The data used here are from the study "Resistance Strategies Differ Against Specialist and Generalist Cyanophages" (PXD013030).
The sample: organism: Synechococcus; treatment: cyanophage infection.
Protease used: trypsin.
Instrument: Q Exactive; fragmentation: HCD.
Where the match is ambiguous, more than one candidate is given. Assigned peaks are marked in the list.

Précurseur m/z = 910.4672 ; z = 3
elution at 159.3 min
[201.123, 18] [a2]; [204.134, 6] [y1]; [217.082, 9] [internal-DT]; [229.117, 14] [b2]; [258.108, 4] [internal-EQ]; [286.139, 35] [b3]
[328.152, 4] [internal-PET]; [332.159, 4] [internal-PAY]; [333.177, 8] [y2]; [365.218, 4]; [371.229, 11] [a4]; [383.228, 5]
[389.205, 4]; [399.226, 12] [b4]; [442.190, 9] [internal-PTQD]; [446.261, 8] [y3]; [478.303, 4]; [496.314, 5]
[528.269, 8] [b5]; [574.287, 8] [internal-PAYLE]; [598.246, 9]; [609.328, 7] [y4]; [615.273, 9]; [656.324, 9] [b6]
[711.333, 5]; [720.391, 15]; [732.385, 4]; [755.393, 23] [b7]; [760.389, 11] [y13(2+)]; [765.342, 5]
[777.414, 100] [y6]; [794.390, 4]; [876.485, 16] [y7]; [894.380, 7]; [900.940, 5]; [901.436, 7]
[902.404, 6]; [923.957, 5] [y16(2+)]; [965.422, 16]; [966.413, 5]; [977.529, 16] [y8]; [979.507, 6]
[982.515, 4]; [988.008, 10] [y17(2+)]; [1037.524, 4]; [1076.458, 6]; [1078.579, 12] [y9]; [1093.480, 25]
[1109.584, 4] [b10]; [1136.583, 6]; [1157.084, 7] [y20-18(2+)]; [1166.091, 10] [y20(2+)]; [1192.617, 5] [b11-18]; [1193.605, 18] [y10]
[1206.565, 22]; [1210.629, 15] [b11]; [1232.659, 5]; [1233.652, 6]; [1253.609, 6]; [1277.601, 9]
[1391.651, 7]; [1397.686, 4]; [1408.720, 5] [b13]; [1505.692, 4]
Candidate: DLGIEQVKPETPTQDTTVPAYLEK[+57.0215] 55%; alternatively DLGIEQVKPETPTQDTTVPAYLE[+57.0215]K 15%
Precursor neutral mass: 2728.380 Da